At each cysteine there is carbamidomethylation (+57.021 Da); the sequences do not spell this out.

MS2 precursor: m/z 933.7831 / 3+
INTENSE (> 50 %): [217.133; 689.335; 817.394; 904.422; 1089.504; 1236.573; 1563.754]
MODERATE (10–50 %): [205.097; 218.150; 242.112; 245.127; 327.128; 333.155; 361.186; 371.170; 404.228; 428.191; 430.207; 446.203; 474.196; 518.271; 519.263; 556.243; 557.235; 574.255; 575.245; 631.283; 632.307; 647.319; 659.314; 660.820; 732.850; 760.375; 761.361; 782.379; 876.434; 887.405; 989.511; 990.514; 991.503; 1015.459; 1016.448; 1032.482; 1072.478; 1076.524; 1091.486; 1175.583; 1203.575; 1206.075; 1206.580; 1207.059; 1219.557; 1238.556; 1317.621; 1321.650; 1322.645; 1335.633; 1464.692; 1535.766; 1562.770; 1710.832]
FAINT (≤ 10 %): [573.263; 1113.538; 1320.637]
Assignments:
* 218.150 = y2
* 404.228 = y3
* 518.271 = y4
* 632.307 = y5
* 689.335 = y6
* 760.375 = y7
* 817.394 = y8
* 904.422 = y9
* 1032.482 = y10
* 1089.504 = y11
* 1236.573 = y12
* 1335.633 = y13
* 1206.075 = y22(2+)
* 242.112 = b3
* 446.203 = b5
* 575.245 = b6
* 991.503 = b9
* 1203.575 = b11
* 1317.621 = b12
* 659.314 = b12(2+)
* 1464.692 = b13
* 732.850 = b13(2+)
* 1563.754 = b14
* 782.379 = b14(2+)
* 1710.832 = b15
* 887.405 = y9-17
* 1015.459 = y10-17
* 1072.478 = y11-17
* 1219.557 = y12-17
* 371.170 = b4-18
* 428.191 = b5-18
* 557.235 = b6-18
* 1175.583 = a11
* 1535.766 = a14
* 205.097 = int(FG)
* 217.133 = int(PF-28)
* 245.127 = int(PF)
* 327.128 = int(PDN)
* 333.155 = int(FGQ)
* 361.186 = int(NFV)
* 474.196 = int(PDNF)
* 573.263 = int(PDNFV)
* 1206.580 = y22(2+) 13C
Sequence: SGPFGQ(+0.98)IFRPDNFVFGQSGAGNNWAK (45%); alternatively SGPFGQIFRPDN(+0.98)FVFGQSGAGNNWAK (40%); alternatively none of these (15%)
Measured neutral mass: 2798.327 Da

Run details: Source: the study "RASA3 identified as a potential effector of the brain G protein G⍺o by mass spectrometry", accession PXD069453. Sampled organism(s): Mus musculus. Proteins were subjected to digestion with trypsin. Data acquired on Q Exactive Plus.